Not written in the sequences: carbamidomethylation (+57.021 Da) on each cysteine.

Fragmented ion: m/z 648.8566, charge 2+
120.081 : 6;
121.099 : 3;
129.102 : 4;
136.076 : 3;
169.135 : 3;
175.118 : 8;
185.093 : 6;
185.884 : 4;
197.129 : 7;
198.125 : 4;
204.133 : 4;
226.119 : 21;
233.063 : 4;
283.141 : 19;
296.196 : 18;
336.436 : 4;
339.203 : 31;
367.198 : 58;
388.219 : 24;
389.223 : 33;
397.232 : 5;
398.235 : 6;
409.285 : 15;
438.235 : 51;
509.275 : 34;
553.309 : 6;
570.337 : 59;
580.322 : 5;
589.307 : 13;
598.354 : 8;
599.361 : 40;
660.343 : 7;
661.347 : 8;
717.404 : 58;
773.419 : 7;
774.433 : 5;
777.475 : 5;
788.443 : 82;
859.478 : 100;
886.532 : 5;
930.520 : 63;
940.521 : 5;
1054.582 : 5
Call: [-17.0265]-QAALAAAFPQGIR
Assignment confidence: 99%
Modified residues: cyclisation to pyroglutamate on the N-terminus | Molecular formula: C59H93N17O16 | Theoretical neutral mass: 1295.6986 Da | Matched intensity: 70% | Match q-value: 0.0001 | Precursor neutral mass: 1295.699 Da | Order not shown by the fragments: Q1-L4, P9-I12
Matched peaks:
ion	m/z
y8	859.478
y7	788.443
y9	930.520
y5	570.337
y6	717.404
b4	367.198
b5	438.235
b6	509.275
a4	339.203
a3	226.119
int PQG	283.141
y1	175.118
immonium F	120.081
y5-NH3	553.309

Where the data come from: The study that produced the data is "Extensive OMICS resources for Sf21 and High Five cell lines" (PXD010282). The study's record names Spodoptera frugiperda and Trichoplusia ni. Recorded for this sample: strain: High Five; material: cells; extract: tryptic peptides, high pH reversed-phase prefractionated; method: MaxQuant Andromeda peak list, HCD FTMS. Digestion protease: trypsin. Note that fragments of known charge are reported as if singly charged.